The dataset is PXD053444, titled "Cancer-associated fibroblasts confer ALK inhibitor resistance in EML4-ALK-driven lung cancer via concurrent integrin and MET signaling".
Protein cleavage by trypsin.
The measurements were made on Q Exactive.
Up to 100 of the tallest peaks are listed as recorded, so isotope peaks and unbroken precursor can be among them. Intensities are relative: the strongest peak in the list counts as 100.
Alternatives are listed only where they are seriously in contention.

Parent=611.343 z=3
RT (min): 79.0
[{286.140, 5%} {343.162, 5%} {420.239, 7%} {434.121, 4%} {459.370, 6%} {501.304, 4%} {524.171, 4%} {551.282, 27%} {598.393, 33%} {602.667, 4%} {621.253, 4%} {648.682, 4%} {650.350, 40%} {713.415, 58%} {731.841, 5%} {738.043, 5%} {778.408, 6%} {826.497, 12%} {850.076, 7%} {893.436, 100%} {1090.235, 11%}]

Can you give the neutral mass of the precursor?
Take the m/z, subtract 1.00728, multiply what remains by 3, and you get 1831.007 Da.

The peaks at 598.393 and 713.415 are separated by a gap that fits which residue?
Observed 115.022, residue mass 115.027, matched to aspartate (D).

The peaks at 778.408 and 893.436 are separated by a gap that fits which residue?
For a gap of 115.028, the match is aspartate (D), with residue mass 115.027.

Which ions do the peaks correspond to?
598.39	y(2)
713.42	y(3)
826.50	y(4)
420.24	b(1)
551.28	b(2)
650.35	b(3)
778.41	b(4)
893.44	b(5)
343.16	internal VQD

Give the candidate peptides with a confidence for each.
(tmtpro)-DMVQDLLDFK(tmtpro)
Conf.: confident

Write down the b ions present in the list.
b1, b2, b3, b4 and b5.

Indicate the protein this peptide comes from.
Cullin-4A (CUL4A, Q13619), residues 360 to 369.

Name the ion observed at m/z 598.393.
The peak at m/z 598.393 is y(2): the last 2 residues (FK), charge 1+.